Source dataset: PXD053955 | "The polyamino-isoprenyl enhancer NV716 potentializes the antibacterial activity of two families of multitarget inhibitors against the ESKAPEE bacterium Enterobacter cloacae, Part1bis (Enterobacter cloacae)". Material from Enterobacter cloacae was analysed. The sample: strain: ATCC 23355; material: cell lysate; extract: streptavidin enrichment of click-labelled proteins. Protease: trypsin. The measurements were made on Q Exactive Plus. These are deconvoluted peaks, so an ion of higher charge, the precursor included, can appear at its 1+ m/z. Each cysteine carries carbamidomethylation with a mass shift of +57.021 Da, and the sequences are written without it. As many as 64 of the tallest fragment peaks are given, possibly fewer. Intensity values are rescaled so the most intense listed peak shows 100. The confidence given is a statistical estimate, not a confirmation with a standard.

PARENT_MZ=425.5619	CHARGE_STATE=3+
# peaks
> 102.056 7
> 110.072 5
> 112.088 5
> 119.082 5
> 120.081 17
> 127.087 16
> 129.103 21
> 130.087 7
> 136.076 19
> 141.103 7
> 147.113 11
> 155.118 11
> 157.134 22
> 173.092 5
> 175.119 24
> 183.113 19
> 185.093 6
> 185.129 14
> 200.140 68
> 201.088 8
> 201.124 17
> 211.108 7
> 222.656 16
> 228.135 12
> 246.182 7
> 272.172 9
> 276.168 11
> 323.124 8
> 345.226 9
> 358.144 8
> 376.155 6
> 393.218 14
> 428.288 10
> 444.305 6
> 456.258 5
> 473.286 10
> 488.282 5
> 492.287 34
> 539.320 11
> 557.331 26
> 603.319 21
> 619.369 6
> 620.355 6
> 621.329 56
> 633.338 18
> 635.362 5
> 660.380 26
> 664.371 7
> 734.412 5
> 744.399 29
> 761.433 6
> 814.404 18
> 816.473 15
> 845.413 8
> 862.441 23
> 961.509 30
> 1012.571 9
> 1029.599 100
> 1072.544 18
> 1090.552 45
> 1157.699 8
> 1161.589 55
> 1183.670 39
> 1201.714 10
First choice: LAEVSDTDIRR (0.99)
Mods: none
Elemental formula: C52H91N17O20
Cleavages seen: 7 of 10
Measured neutral mass: 1273.664 Da
Identified fragments:
- immonium E, 102.056
- immonium R-NH3, 112.088
- a2, 157.134
- y1, 175.119
- b2, 185.129
- y3^2+, 222.656
- y3, 444.305
- y5, 660.380
- y7-NH3, 845.413
- y7, 862.441
- y8, 961.509
- y9-H2O, 1072.544
- y9, 1090.552
- y10, 1161.589